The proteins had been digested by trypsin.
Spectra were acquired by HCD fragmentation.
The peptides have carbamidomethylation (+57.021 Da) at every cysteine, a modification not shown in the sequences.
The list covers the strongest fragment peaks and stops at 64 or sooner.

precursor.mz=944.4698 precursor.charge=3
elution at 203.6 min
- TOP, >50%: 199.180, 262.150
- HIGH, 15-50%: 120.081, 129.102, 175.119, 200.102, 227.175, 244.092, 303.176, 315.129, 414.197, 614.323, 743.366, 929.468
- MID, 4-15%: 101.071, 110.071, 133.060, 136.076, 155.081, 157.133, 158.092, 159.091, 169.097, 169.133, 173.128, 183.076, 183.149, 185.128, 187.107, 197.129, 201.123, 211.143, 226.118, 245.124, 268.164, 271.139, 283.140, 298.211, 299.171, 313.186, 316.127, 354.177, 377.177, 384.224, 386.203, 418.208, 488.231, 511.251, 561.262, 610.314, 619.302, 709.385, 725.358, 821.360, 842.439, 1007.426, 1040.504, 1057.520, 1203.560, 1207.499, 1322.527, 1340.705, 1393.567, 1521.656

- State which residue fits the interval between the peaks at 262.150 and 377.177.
  A residue mass of 115.027, that of asparagine (N) with deamidation, matches the observed gap of 115.027.

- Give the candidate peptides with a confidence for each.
  ILAQATSDLVNAIKADAEGESDLEN[Deamidated]SR, probability 0.99

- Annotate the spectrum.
  y1 (175.119), y2 (262.150), y3 (377.177), y5 (619.302), y7 (821.360), y9 (1007.426), y11 (1207.499), y12 (1322.527), y13 (1393.567), y14 (1521.656), y23^2 (1203.560), b2 (227.175), b3 (298.211), y1-NH3 (158.092), y2-NH3 (245.124), a2 (199.180), internal AQA (271.139), internal NAI (299.171), internal LAQ (313.186), internal LAQA (384.224), internal KADA (386.203), imm(Q) (101.071)

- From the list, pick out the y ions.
  y1, y2, y3, y5, y7, y9, y11, y12, y13, y14 and y23.

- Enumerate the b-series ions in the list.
  b2 and b3.

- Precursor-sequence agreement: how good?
  Using the theoretical m/z of 944.4684, one obtains an error of +1.5 ppm.

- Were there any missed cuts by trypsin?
  The sequence shows 1: after K14.